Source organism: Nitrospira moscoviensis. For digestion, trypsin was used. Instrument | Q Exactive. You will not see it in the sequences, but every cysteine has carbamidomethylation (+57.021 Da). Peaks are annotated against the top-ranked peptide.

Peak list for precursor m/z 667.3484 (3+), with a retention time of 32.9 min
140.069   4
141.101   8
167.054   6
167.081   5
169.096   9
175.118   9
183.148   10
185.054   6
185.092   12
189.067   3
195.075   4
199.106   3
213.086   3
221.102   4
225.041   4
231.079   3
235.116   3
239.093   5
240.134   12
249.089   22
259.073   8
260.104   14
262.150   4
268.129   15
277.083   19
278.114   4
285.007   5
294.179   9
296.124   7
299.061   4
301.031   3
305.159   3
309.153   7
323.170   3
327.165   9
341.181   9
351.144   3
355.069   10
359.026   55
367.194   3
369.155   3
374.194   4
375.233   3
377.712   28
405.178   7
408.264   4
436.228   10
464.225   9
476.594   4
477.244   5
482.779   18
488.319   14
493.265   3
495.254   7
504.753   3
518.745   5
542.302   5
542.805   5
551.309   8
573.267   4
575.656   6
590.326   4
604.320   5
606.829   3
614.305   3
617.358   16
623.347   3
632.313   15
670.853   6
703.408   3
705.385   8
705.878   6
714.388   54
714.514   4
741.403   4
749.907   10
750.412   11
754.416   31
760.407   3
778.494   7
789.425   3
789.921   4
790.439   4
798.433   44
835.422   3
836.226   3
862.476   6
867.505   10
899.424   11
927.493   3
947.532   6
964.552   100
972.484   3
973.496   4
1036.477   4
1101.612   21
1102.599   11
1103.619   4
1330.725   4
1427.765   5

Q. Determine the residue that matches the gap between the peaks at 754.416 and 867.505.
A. That is a gap of 113.089, so it matches leucine or isoleucine (L/I) (residue mass 113.084).

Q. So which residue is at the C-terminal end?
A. Arginine (R)

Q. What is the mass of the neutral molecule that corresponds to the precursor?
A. Taking the proton mass 1.00728 off the m/z and then multiplying by 3 gives 1999.023 Da.

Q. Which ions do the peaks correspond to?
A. 141.101 internal PA-CO | 169.096 internal PA | 175.118 y1 | 199.106 internal PT | 213.086 b2-CH4SO | 235.116 internal HP | 249.089 a2 | 259.073 b2-H2O | 262.150 y2 | 277.083 b2 | 309.153 internal PTQ-H2O | 327.165 internal PTQ | 341.181 b3-CH4SO | 367.194 internal PAPT | 375.233 y3 | 377.712 y6(2+) | 405.178 b3 | 464.225 internal PTQH | 477.244 internal PIHE | 482.779 y8(2+) | 488.319 y4 | 495.254 internal PAPTQ | 518.745 b9(2+) | 542.302 y9-H2O(2+) | 542.805 y9-H2O(2+) 13C | 551.309 y9(2+) | 573.267 b5 | 590.326 internal PIHEL | 606.829 y10-NH3(2+) | 617.358 y5 | 632.313 internal PAPTQH | 703.408 internal PIHELL | 705.385 y12-H2O(2+) | 705.878 y12-NH3(2+) | 714.388 y12(2+) | 749.907 y13(2+) | 750.412 y13(2+) 13C | 754.416 y6 | 789.425 y14-H2O(2+) | 789.921 y14-NH3(2+) | 798.433 y14(2+) | 835.422 b8-CH4SO | 862.476 y15(2+) | 867.505 y7 | 899.424 b8 | 947.532 y8-NH3 | 964.552 y8 | 972.484 b9-CH4SO | 1036.477 b9 | 1101.612 y9 | 1330.725 y11 | 1427.765 y12

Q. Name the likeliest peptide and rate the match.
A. M[+15.9949]EKPAPTQHPIHELLSR
Est. probability: 99%

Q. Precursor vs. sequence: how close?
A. The calculated m/z equals 667.3509; accordingly, the error equals -3.8 ppm.

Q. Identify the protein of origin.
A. Nitroreductase (NITMOv2_0027, A0A0K2G684), residues 1 to 17.

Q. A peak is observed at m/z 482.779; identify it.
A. Peak m/z 482.779 -> y8(2+): the last 8 residues (PIHELLSR), charge 2+.

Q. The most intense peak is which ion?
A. It is y8 at m/z 964.552: the last 8 residues (PIHELLSR), charge 1+.